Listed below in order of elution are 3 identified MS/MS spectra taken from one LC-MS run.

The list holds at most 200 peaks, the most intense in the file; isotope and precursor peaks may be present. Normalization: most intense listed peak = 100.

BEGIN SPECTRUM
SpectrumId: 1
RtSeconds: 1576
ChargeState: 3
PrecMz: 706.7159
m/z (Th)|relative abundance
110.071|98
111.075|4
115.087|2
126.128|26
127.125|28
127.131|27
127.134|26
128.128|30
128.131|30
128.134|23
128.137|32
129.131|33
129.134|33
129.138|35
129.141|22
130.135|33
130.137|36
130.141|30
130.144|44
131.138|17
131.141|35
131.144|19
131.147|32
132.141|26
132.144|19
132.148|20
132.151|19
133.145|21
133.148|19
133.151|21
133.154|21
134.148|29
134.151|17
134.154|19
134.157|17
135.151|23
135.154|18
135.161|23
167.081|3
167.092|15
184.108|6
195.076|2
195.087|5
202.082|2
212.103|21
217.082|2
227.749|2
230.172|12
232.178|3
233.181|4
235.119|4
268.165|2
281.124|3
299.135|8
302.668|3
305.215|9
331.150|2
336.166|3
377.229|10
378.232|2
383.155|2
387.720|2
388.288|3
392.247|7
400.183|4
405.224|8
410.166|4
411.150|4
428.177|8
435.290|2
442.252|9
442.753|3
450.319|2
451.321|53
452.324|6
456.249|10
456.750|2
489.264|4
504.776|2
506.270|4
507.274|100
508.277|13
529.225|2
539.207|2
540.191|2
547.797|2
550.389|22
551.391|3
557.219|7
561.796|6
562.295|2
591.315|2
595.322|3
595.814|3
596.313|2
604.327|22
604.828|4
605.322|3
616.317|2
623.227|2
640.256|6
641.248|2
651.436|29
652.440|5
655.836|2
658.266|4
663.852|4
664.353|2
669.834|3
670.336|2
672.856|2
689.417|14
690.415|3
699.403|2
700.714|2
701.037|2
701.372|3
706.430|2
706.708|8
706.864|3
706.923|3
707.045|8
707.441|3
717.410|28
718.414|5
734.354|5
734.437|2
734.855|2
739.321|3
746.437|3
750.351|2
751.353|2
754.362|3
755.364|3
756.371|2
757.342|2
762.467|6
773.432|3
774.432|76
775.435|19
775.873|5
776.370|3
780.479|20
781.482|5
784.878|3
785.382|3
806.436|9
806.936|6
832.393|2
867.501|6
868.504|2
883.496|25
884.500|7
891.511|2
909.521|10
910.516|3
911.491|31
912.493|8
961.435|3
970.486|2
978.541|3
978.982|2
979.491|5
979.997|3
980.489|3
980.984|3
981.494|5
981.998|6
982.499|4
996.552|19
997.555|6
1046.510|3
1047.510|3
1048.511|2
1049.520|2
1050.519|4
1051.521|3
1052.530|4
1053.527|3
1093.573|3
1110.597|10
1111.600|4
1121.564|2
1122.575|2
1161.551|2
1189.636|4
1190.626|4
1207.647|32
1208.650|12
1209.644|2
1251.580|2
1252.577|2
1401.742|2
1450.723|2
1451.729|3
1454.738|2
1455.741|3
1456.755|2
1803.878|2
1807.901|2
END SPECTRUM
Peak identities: 451.321 = y1 +K(+304.21) | 550.389 = y2 +V | 651.436 = y3 +T | 780.479 = y4 +E | 909.521 = y5 +E | 996.552 = y6 +S | 1110.597 = y7 +N | 1207.647 = y8 +P | 672.856 = y9++ +H | 1401.742 = y10 +G | 701.372 = y10++ | 806.436 = y12++ +PL | 392.247 = b1 +(+304.21)-S | 507.274 = b2 +D | 604.327 = b3 +P | 717.410 = b4 +L | 774.432 = b5 +G | 911.491 = b6 +H | 456.249 = b6++ | 504.776 = b7++ +P | 561.796 = b8++ +N | 669.834 = b10++ +SE | 734.354 = b11++ +E | 784.878 = b12++ +T | 762.467 = y4-H2O | 891.511 = y5-H2O | 978.541 = y6-H2O | 1093.573 = y7-NH3 | 1189.636 = y8-H2O | 1190.626 = y8-NH3 | 595.322 = y8-H2O++ | 595.814 = y8-NH3++ | 663.852 = y9-H2O++ | 489.264 = b2-H2O | 699.403 = b4-H2O | 775.873 = b12-H2O++ | 689.417 = a4 | 746.437 = a5 | 883.496 = a6 | 700.714 = parent-H2O+++ | 701.037 = parent-NH3+++ | 167.092 = int(GH-CO) | 184.108 = int(PN-CO) | 195.087 = int(GH) | 202.082 = int(NS) | 212.103 = int(PN) | 217.082 = int(SE) | 235.119 = int(HP) | 268.165 = int(PLG) | 281.124 = int(PNS-H2O) | 299.135 = int(PNS) | 405.224 = int(PLGH) | 428.177 = int(PNSE) | 557.219 = int(PNSEE) | 616.317 = int(PLGHPN) | 658.266 = int(PNSEET) | 110.071 = imm H | 305.215 = cleaved tag | 126.128 = reporter | 127.125 = reporter | 127.131 = reporter | 127.134 = reporter | 128.128 = reporter | 128.131 = reporter | 128.134 = reporter | 128.137 = reporter | 129.131 = reporter | 129.134 = reporter | 129.138 = reporter | 129.141 = reporter | 130.135 = reporter | 130.137 = reporter | 130.141 = reporter | 130.144 = reporter | 131.138 = reporter | 131.141 = reporter | 131.144 = reporter | 131.147 = reporter | 132.141 = reporter | 132.144 = reporter | 132.148 = reporter | 132.151 = reporter | 133.145 = reporter | 133.148 = reporter | 133.151 = reporter | 133.154 = reporter | 134.148 = reporter | 134.151 = reporter | 134.154 = reporter | 134.157 = reporter | 135.151 = reporter | 135.154 = reporter | 135.161 = reporter | 111.075 = imm H iso1 | 452.324 = y1 iso1 | 456.750 = b6++ iso1 | 508.277 = b2 iso1 | 551.391 = y2 iso1 | 562.295 = b8++ iso1 | 596.313 = y8-NH3++ iso1 | 652.440 = y3 iso1 | 664.353 = y9-H2O++ iso1 | 670.336 = b10++ iso1 | 690.415 = a4 iso1 | 718.414 = b4 iso1 | 734.855 = b11++ iso1 | 775.435 = b5 iso1 | 776.370 = b12-H2O++ iso1 | 781.482 = y4 iso1 | 785.382 = b12++ iso1 | 806.936 = y12++ iso1 | 884.500 = a6 iso1 | 912.493 = b6 iso1 | 997.555 = y6 iso1 | 1111.600 = y7 iso1 | 1208.650 = y8 iso1 | 1209.644 = y8 iso2
Top hit: (+304.21)-SDPLGHPNSEETVK(+304.21)
Assignment confidence: high, 99%
PTMs: a TMTpro tag on the N-terminus and a TMTpro tag on K14; Elemental formula: C79[13C]14H150N20[15N]4O31; Precursor mass error: +0.4 ppm; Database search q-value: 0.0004; Stretches of unproven order: none

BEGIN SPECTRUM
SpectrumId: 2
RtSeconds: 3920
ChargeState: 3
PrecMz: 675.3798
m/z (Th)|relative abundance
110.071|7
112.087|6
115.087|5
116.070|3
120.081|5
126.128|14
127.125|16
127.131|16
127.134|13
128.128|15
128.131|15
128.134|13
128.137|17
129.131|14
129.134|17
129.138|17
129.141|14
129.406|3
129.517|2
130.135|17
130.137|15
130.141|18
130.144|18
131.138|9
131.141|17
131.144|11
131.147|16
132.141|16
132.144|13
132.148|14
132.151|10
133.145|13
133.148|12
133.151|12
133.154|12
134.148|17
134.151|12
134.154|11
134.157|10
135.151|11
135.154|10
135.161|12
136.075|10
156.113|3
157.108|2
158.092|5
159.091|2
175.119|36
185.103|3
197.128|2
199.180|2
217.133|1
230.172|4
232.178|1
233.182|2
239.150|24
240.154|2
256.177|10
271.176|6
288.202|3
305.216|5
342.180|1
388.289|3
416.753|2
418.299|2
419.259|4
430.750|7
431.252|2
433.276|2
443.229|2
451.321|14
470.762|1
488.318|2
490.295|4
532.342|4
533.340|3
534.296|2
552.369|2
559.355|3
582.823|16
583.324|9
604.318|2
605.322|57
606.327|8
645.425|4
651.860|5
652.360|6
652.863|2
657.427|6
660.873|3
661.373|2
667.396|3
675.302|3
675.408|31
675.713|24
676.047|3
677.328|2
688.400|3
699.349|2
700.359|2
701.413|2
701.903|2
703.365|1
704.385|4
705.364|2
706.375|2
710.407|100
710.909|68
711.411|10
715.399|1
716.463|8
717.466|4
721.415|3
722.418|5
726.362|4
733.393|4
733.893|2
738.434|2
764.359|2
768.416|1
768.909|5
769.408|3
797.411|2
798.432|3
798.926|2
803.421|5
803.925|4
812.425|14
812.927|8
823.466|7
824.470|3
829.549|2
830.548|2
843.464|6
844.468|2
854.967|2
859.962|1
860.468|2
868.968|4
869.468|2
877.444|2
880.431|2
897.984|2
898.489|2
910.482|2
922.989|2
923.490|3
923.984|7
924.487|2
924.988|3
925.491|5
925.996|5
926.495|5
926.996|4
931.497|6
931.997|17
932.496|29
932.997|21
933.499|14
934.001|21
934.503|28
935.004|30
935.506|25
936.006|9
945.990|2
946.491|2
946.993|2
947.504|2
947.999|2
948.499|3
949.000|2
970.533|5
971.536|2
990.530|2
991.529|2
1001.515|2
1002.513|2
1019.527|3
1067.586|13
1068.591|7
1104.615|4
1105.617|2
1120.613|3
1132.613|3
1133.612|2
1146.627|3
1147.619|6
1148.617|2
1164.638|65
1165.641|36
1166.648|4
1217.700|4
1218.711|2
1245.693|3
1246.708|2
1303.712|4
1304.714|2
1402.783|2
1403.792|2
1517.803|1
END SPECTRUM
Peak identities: 175.119 = y1 +R | 288.202 = y2 +I | 488.318 = y4 +SL | 559.355 = y5 +A | 722.418 = y6 +Y | 823.466 = y7 +T | 970.533 = y8 +F | 1067.586 = y9 +P | 534.296 = y9++ | 1164.638 = y10 +P | 582.823 = y10++ | 660.873 = y11++ +R | 710.407 = y12++ +V | 419.259 = b1 +(+304.21)-N | 490.295 = b2 +A | 605.322 = b3 +D | 704.385 = b4 +V | 430.750 = b5++ +R | 651.860 = b9++ | 733.393 = b10++ +Y | 768.909 = b11++ +A | 812.425 = b12++ +S | 868.968 = b13++ +L | 157.108 = y1-H2O | 158.092 = y1-NH3 | 271.176 = y2-NH3 | 1146.627 = y10-H2O | 1147.619 = y10-NH3 | 1303.712 = y11-NH3 | 652.360 = y11-NH3++ | 1402.783 = y12-NH3 | 1517.803 = y13-NH3 | 843.464 = b5-NH3 | 470.762 = b6-NH3++ | 803.421 = b12-H2O++ | 859.962 = b13-H2O++ | 256.177 = int(VR) | 342.180 = int(PPF) | 443.229 = int(PPFT) | 677.328 = int(PPFTYA) | 112.087 = imm R-NH3 | 120.081 = imm F | 136.075 = imm Y | 305.216 = cleaved tag | 126.128 = reporter | 127.125 = reporter | 127.131 = reporter | 127.134 = reporter | 128.128 = reporter | 128.131 = reporter | 128.134 = reporter | 128.137 = reporter | 129.131 = reporter | 129.134 = reporter | 129.138 = reporter | 129.141 = reporter | 130.135 = reporter | 130.137 = reporter | 130.141 = reporter | 130.144 = reporter | 131.138 = reporter | 131.141 = reporter | 131.144 = reporter | 131.147 = reporter | 132.141 = reporter | 132.144 = reporter | 132.148 = reporter | 132.151 = reporter | 133.145 = reporter | 133.148 = reporter | 133.151 = reporter | 133.154 = reporter | 134.148 = reporter | 134.151 = reporter | 134.154 = reporter | 134.157 = reporter | 135.151 = reporter | 135.154 = reporter | 135.161 = reporter | 431.252 = b5++ iso1 | 583.324 = y10++ iso1 | 606.327 = b3 iso1 | 652.863 = y11-NH3++ iso1 | 661.373 = y11++ iso1 | 710.909 = y12++ iso1 | 711.411 = y12++ iso2 | 733.893 = b10++ iso1 | 769.408 = b11++ iso1 | 803.925 = b12-H2O++ iso1 | 812.927 = b12++ iso1 | 824.470 = y7 iso1 | 844.468 = b5-NH3 iso1 | 860.468 = b13-H2O++ iso1 | 869.468 = b13++ iso1 | 971.536 = y8 iso1 | 1068.591 = y9 iso1 | 1148.617 = y10-NH3 iso1 | 1165.641 = y10 iso1 | 1166.648 = y10 iso2 | 1304.714 = y11-NH3 iso1 | 1403.792 = y12-NH3 iso1
Top hit: (+304.21)-NADVRPPFTYASLIR
Assignment confidence: high, 99%
PTMs: a TMTpro tag on the N-terminus; Elemental formula: C86[13C]7H147N23[15N]2O25; Precursor mass error: +0.0 ppm; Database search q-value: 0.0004; Stretches of unproven order: none

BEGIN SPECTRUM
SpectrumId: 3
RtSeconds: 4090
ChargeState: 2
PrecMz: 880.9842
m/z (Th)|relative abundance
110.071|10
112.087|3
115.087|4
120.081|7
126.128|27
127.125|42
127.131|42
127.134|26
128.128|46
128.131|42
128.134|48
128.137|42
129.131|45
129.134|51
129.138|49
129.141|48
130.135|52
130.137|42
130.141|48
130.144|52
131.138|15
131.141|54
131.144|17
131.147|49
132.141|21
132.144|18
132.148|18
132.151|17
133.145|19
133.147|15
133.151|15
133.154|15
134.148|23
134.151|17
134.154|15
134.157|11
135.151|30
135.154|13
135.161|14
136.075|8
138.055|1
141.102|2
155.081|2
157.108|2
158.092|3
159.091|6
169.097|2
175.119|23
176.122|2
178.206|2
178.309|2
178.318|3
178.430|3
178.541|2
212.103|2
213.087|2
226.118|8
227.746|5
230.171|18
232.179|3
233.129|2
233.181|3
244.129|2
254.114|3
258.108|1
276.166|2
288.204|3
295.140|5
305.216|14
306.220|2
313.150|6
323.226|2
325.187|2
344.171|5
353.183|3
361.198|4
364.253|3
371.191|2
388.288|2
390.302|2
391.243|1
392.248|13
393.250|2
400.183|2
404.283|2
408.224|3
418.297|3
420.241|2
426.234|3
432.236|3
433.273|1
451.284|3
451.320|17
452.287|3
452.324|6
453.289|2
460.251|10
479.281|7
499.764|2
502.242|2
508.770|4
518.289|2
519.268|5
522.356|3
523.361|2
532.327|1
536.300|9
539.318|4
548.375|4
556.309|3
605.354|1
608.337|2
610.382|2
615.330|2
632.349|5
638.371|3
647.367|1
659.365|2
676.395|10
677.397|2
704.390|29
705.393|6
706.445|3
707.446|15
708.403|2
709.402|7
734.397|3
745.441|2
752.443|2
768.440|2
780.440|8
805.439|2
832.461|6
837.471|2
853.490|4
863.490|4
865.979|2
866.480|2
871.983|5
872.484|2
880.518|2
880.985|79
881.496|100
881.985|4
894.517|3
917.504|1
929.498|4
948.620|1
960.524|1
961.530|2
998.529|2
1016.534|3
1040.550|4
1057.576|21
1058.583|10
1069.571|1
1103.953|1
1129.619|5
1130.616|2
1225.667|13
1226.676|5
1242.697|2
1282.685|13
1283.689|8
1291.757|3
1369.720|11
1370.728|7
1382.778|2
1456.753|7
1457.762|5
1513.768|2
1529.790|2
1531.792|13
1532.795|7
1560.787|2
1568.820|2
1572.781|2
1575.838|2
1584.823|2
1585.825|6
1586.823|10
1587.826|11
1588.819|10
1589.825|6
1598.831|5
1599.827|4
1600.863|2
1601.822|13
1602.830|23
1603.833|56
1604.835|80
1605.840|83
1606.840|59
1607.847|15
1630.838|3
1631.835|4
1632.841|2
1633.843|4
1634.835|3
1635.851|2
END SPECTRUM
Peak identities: 175.119 = y1 +R | 361.198 = y2 +W | 432.236 = y3 +A | 519.268 = y4 +S | 632.349 = y5 +L | 745.441 = y6 +L | 832.461 = y7 +S | 960.524 = y8 +Q | 1057.576 = y9 +P | 1225.667 = y11 +PA | 1282.685 = y12 +G | 1369.720 = y13 +S | 392.248 = b1 +(+304.21)-S | 479.281 = b2 +S | 536.300 = b3 +G | 704.390 = b5 +PA | 929.498 = b7 +PQ | 1016.534 = b8 +S | 1129.619 = b9 +L | 1242.697 = b10 +L | 1586.823 = b13 +SAW | 157.108 = y1-H2O | 158.092 = y1-NH3 | 344.171 = y2-NH3 | 502.242 = y4-NH3 | 408.224 = y7-NH3++ | 1040.550 = y9-NH3 | 518.289 = b3-H2O | 998.529 = b8-H2O | 1382.778 = b12-H2O | 1568.820 = b13-H2O | 364.253 = a1 | 451.284 = a2 | 676.395 = a5 | 871.983 = parent-H2O++ | 880.985 = parent++ | 226.118 = int(GPA) | 295.140 = int(PQS-H2O) | 313.150 = int(PQS) | 426.234 = int(PQSL) | 539.318 = int(PQSLL) | 112.087 = imm R-NH3 | 159.091 = imm W | 305.216 = cleaved tag | 126.128 = reporter | 127.125 = reporter | 127.131 = reporter | 127.134 = reporter | 128.128 = reporter | 128.131 = reporter | 128.134 = reporter | 128.137 = reporter | 129.131 = reporter | 129.134 = reporter | 129.138 = reporter | 129.141 = reporter | 130.135 = reporter | 130.137 = reporter | 130.141 = reporter | 130.144 = reporter | 131.138 = reporter | 131.141 = reporter | 131.144 = reporter | 131.147 = reporter | 132.141 = reporter | 132.144 = reporter | 132.148 = reporter | 132.151 = reporter | 133.145 = reporter | 133.147 = reporter | 133.151 = reporter | 133.154 = reporter | 134.148 = reporter | 134.151 = reporter | 134.154 = reporter | 134.157 = reporter | 135.151 = reporter | 135.154 = reporter | 135.161 = reporter | 176.122 = y1 iso1 | 306.220 = cleaved tag iso1 | 393.250 = b1 iso1 | 677.397 = a5 iso1 | 705.393 = b5 iso1 | 872.484 = parent-H2O++ iso1 | 961.530 = y8 iso1 | 1058.583 = y9 iso1 | 1130.616 = b9 iso1 | 1226.676 = y11 iso1 | 1283.689 = y12 iso1 | 1370.728 = y13 iso1 | 1587.826 = b13 iso1 | 1588.819 = b13 iso2 | 1589.825 = b13 iso3
Top hit: (+304.21)-SSGPAPQSLLSAWR
Assignment confidence: high, 99%
PTMs: a TMTpro tag on the N-terminus; Elemental formula: C72[13C]7H126N20[15N]2O23; Precursor mass error: -0.2 ppm; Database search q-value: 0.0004; Stretches of unproven order: P4-A5

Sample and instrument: The sample material stems from Homo sapiens. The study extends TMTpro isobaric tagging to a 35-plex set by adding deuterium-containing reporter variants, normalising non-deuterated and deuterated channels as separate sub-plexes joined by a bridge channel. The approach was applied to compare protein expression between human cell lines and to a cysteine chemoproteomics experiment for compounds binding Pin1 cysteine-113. Enzymatic digestion was performed using trypsin. Fragmentation technique: HCD.